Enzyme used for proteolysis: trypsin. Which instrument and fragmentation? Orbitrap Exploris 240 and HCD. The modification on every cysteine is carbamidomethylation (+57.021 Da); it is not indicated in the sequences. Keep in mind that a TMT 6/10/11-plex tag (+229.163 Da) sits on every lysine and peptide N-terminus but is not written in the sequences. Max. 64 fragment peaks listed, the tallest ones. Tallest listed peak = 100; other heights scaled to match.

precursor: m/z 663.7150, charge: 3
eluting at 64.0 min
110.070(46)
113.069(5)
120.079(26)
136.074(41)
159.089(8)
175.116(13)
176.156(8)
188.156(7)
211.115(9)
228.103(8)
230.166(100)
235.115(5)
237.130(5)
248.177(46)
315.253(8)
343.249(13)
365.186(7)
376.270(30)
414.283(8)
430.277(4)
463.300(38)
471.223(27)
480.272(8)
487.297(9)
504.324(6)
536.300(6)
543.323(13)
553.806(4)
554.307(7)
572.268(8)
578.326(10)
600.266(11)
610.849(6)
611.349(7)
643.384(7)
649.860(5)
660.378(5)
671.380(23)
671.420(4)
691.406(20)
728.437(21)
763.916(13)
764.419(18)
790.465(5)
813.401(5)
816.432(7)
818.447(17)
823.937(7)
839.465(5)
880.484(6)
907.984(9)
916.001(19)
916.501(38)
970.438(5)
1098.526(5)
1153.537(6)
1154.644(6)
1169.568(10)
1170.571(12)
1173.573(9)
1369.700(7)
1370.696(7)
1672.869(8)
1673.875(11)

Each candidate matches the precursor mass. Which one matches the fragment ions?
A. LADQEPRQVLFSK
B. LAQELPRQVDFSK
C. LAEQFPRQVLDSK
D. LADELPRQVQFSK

Option C. A count of matched b and y ions gives 4 for A, 5 for B, 9 for C and 4 for D.

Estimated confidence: very strong
Assignments: 120.079 imm. F, 230.166 whole tag, 315.253 a1, 343.249 b1, 376.270 y1, 414.283 b2, 463.300 y2, 536.300 b7^2, 543.323 b3, 578.326 y3, 643.384 a4, 649.860 b9^2, 671.380 b4, 691.406 y4, 763.916 b11^2, 764.419 b11^2 iso1, 818.447 b5, 823.937 y12^2, 1154.644 y8-NH3